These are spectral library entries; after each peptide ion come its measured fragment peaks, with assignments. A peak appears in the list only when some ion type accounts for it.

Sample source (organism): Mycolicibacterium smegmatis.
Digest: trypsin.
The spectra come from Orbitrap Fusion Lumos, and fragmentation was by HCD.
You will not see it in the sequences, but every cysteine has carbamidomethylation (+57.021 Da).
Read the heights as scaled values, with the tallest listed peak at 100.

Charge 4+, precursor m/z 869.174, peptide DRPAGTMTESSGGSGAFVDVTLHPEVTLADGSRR
175.118 13 y1
255.109 9 b2-NH3
272.134 13 b2
471.209 18 b9-H2O 2+
475.270 27 y4
598.292 12 b6
600.818 23 y11 2+
669.345 19 y12 2+
687.283 17 b15-H2O 2+
725.888 12 y13 2+
729.331 25 b7
731.815 12 b16 2+
776.412 46 y14 2+
805.345 16 b17 2+
825.945 38 y15 2+
826.446 46 y15 2+ M+1
883.459 99 y16 2+
932.993 100 y17 2+
959.420 16 b9
960.420 17 b9 M+1
1006.525 62 y18 2+
1042.048 26 y19 2+
1114.076 14 y21 2+
1171.085 16 y23 2+
1214.604 10 y24 2+
1462.612 10 b16
1463.617 14 b16 M+1
Match confidence: very strong